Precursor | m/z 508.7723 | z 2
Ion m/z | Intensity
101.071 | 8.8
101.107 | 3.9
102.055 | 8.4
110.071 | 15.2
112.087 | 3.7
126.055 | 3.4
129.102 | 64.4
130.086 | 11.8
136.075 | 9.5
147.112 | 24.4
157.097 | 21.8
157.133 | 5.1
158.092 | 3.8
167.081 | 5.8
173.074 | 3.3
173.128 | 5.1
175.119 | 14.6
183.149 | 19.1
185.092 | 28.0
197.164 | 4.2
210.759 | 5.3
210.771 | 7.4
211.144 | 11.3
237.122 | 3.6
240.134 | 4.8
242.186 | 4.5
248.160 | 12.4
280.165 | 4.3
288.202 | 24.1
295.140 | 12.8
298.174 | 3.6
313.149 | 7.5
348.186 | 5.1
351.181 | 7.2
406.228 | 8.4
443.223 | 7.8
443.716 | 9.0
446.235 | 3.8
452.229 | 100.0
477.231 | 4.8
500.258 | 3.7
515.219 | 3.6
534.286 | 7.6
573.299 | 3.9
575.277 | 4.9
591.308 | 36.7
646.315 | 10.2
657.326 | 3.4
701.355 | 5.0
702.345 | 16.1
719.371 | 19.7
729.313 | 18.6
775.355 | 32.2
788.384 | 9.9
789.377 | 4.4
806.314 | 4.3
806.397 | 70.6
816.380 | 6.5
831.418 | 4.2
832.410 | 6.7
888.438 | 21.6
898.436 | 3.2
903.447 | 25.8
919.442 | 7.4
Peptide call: IPSQGGASATK
Certainty: 0.99
Calculated monoisotopic mass: 1015.5298 Da | Stretches of unproven order: G6-A7, S8-A9
Fragment assignments: y1 147.112 | y2 248.160 | y4 406.228 | y6 534.286 | y7 591.308 | y8 719.371 | y9 806.397 | y10 903.447 | y10^2 452.229 | b2 211.144 | b3 298.174 | y1-H2O 129.102 | y1-NH3 130.086 | y7-H2O 573.299 | y8-H2O 701.355 | y8-NH3 702.345 | y8-H2O^2 351.181 | y9-H2O 788.384 | y9-NH3 789.377 | y10-H2O^2 443.223 | y10-NH3^2 443.716 | b3-H2O 280.165 | a2 183.149 | precursor-NH3^2 500.258 | int. PS-CO 157.097 | int. PS-H2O 167.081 | int. PS 185.092 | int. PSQ-H2O 295.140 | int. PSQ 313.149 | Q immonium 101.071 | K immonium 101.107

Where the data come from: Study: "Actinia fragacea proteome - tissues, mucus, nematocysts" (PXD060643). The sample is from Actinia fragacea. Conditions of this sample: material: nematocysts; extract: SDT buffer protein extract, trypsin digest. For digestion, trypsin was used. Spectrometer: Q Exactive HF.